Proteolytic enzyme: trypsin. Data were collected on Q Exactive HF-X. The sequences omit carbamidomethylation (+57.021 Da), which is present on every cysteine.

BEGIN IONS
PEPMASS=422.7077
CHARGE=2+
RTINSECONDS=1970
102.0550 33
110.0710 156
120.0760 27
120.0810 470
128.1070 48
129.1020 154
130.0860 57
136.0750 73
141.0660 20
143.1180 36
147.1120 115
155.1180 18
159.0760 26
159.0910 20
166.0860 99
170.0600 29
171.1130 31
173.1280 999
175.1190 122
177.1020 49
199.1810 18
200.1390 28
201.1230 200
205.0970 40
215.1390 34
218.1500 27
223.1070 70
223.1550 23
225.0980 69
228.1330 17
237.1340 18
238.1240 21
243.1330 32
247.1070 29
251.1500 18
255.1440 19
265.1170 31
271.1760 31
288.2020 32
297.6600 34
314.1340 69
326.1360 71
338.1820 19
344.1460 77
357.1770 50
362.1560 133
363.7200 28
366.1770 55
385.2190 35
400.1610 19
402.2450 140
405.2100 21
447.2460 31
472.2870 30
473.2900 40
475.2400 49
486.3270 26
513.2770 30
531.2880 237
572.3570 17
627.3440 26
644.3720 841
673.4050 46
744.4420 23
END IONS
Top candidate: HSHIFGF (leaning)
Precursor neutral mass: 843.401 Da
Ion assignments: 110.0710 [imm H], 120.0810 [imm F], 166.0860 [y1], 205.0970 [y2-H2O], 223.1070 [y2], 225.0980 [b2], 238.1240 [b4(2+)], 338.1820 [internal SHI], 344.1460 [b3-H2O], 362.1560 [b3], 447.2460 [a4], 475.2400 [b4]